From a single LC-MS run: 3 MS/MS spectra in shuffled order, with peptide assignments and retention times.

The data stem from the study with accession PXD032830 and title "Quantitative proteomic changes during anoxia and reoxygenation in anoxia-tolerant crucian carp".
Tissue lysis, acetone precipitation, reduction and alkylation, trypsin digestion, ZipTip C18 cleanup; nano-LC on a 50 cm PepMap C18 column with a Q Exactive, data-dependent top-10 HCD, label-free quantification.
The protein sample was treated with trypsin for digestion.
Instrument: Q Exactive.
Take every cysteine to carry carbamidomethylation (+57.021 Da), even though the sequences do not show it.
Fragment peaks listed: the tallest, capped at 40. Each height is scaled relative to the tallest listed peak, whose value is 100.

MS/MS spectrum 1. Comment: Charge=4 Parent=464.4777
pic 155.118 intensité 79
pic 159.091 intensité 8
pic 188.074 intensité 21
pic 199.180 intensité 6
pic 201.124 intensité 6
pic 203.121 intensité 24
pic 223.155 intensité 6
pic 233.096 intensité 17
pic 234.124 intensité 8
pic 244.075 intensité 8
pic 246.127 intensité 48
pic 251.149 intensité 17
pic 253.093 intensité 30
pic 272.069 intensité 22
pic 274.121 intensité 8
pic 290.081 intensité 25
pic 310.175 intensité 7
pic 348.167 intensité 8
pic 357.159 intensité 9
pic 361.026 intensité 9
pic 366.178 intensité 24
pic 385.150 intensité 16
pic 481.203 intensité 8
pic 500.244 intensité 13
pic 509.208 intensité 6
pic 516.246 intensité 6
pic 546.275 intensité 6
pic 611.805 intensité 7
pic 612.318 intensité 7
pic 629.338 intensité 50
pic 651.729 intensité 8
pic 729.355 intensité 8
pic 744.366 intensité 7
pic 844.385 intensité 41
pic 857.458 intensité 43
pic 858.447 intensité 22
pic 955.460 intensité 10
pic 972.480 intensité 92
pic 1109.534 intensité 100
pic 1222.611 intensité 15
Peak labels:
y2: 310.175
y4: 629.338
y5: 744.366
y6: 857.458
y7: 972.480
y8: 1109.534
y9: 1222.611
y9^2+: 611.805
y4-NH3: 612.318
y7-NH3: 955.460
y8-H2O^2+: 546.275
int. IH-CO: 223.155
int. CI-CO: 246.127
int. IH: 251.149
int. HD: 253.093
int. CI: 274.121
int. IHD: 366.178
int. HDID: 481.203
int. DIDR: 500.244
Proposed peptides:
1) IMDCIIHDIDRYYK [0.99]
RT (min): 85.3

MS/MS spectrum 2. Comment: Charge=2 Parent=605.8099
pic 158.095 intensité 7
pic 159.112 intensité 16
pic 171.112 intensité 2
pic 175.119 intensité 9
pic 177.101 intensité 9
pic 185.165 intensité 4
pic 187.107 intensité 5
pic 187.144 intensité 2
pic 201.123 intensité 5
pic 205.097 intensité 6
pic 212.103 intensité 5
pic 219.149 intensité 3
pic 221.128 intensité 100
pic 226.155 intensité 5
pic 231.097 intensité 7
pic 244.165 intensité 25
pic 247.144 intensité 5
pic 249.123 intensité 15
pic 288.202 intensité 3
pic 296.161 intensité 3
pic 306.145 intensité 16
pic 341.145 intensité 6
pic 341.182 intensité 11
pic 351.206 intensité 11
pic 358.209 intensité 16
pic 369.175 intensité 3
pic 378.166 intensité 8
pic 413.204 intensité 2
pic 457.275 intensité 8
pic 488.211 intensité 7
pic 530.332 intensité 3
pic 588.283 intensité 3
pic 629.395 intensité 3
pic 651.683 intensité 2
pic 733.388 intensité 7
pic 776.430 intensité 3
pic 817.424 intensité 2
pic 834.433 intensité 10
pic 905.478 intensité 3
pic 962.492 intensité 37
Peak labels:
y2: 244.165
y3: 358.209
y4: 457.275
y6: 733.388
y7: 834.433
y8: 905.478
y9: 962.492
b2: 249.123
b3: 306.145
y2-H2O: 226.155
y3-NH3: 341.182
a2: 221.128
int. FG-CO: 177.101
int. FG: 205.097
int. NP: 212.103
int. FV-CO: 219.149
int. TE: 231.097
int. FV: 247.144
int. TEF: 378.166
Proposed peptides:
1) TFGATEFVNPK [0.99]
RT (min): 56.3

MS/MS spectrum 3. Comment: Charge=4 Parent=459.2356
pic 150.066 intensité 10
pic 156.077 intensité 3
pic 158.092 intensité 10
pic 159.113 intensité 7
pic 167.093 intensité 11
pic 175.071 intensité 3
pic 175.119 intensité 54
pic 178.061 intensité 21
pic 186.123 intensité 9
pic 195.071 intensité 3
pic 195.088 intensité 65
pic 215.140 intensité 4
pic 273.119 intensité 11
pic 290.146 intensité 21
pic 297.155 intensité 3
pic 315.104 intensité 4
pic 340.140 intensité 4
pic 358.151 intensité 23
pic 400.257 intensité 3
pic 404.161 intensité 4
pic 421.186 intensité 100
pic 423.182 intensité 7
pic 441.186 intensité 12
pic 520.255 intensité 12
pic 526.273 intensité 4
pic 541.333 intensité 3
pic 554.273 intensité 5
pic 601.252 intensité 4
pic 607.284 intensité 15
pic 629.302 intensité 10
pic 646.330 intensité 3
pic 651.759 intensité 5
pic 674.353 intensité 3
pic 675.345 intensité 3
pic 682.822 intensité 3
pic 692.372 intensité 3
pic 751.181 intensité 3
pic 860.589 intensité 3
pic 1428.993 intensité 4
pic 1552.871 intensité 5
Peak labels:
y1: 175.119
y2: 290.146
y3: 421.186
y4: 520.255
y5: 607.284
b2: 195.088
b3: 358.151
b6: 629.302
y1-NH3: 158.092
y2-NH3: 273.119
y3-NH3: 404.161
b3-H2O: 340.140
b4-H2O: 441.186
b5-H2O: 554.273
a2: 167.093
int. GK: 186.123
int. TI: 215.140
int. TIGK: 400.257
Proposed peptides:
1) GHYTIGKEIIDSVMDR [0.99]
RT (min): 81.7